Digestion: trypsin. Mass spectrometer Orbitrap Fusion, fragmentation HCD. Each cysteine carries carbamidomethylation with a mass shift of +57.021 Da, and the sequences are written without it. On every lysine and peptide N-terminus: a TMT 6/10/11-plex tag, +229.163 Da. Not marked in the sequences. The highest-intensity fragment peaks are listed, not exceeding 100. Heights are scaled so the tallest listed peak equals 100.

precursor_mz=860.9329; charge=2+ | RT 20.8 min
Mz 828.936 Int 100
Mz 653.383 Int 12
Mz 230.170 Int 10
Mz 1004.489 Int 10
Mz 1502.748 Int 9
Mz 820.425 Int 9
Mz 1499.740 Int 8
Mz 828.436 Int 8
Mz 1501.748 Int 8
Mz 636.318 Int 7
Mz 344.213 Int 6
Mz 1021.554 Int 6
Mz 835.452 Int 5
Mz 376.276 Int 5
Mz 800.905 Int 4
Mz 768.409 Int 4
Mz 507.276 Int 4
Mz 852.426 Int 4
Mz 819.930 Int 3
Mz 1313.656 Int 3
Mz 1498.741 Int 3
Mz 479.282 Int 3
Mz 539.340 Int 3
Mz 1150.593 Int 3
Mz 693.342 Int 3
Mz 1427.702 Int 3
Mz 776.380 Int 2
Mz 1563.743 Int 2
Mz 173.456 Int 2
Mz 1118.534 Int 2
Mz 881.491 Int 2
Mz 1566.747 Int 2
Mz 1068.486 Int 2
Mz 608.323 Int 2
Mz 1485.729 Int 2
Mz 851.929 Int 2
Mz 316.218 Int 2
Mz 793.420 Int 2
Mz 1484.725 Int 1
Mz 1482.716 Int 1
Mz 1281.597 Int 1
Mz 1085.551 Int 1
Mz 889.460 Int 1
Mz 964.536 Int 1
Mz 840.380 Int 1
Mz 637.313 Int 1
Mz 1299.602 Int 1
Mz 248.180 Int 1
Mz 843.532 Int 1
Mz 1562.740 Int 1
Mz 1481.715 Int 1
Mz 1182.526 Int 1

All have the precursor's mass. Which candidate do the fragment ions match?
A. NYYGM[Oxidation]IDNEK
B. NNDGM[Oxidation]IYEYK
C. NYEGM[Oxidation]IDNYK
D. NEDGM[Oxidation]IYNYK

Choose C, NYEGM[Oxidation]IDNYK. Ion types: b and y; matched: 3 for A, 4 for B, 13 for C and 6 for D.

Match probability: 99%
Peak assignments: 230.17 = cleaved tag, 316.22 = a(1), 344.21 = b(1), 376.28 = y(1), 479.28 = a(2), 507.28 = b(2), 539.34 = y(2), 608.32 = a(3), 636.32 = b(3), 653.38 = y(3), 693.34 = b(4), 768.41 = y(4), 776.38 = b(5)-64, 828.94 = prec-64^2, 840.38 = b(5), 851.93 = prec-18^2, 852.43 = prec-17^2, 881.49 = y(5), 889.46 = b(6)-64, 964.54 = y(6)-64, 1004.49 = b(7)-64, 1021.55 = y(7)-64, 1068.49 = b(7), 1085.55 = y(7), 1118.53 = b(8)-64, 1150.59 = y(8)-64, 1182.53 = b(8), 1281.60 = b(9)-64, 1313.66 = y(9)-64